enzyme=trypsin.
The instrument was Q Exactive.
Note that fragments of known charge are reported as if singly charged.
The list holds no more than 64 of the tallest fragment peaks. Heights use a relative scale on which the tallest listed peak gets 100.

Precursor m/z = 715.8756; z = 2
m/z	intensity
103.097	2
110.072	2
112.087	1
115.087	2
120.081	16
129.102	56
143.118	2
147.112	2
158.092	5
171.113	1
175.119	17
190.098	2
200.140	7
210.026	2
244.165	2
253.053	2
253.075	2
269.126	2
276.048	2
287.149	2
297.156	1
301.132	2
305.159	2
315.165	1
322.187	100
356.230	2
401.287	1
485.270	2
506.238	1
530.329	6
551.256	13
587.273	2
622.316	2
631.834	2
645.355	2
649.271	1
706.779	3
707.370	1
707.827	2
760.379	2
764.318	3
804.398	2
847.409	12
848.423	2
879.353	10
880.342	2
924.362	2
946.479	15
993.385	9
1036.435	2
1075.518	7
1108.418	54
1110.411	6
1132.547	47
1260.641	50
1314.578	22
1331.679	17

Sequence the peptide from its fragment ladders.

The uncharged mass of the precursor at m/z 715.8756 (2+) is 1429.737 Da.

Stepping through the y ions from the C-terminus, beginning from water plus a proton (19.018):
y1 175.119: +156.101 = R
y3 401.287: +226.168 = tentatively L/I + L/I
y4 530.329: +129.042 = E
y5 645.355: +115.026 = D
y6 760.379: +115.024 = D
y7 847.409: +87.030 = S
y8 946.479: +99.070 = V
y9 1075.518: +129.039 = E
y10 1132.547: +57.029 = G
y11 1260.641: +128.094 = K
y12 1331.679: +71.038 = A
From: last y ion; to: whole peptide (MH+); difference: 99.06 = V

b series, N-terminal residue first, counted from a proton (1.007):
b2 171.113: +170.106 = tentatively A + V, or G + L/I, order unknown
b4 356.230: +185.117 = tentatively G + K, order unknown
b5 485.270: +129.040 = E

Reading, N- to C-terminus: VAKGEVSDDE[226.168 Da]R (unresolved stretches are given as masses).

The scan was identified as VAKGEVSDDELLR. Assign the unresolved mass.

LL weighs 226.168, for the gap of 226.168.
Peptide mass: 1429.741 Da (calculated).

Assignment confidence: 99%
Ions assigned:
m/z 112.087: R-NH3 immonium
m/z 143.118: a2+
m/z 158.092: y1-NH3+
m/z 171.113: b2+
m/z 175.119: y1+
m/z 297.156: int KGE-H2O
m/z 315.165: int KGE
m/z 356.230: b4+
m/z 401.287: y3+
m/z 485.270: b5+
m/z 530.329: y4+
m/z 622.316: y11-NH3++
m/z 645.355: y5+
m/z 707.370: prec-NH3++
m/z 760.379: y6+
m/z 847.409: y7+
m/z 946.479: y8+
m/z 1075.518: y9+
m/z 1132.547: y10+
m/z 1260.641: y11+
m/z 1331.679: y12+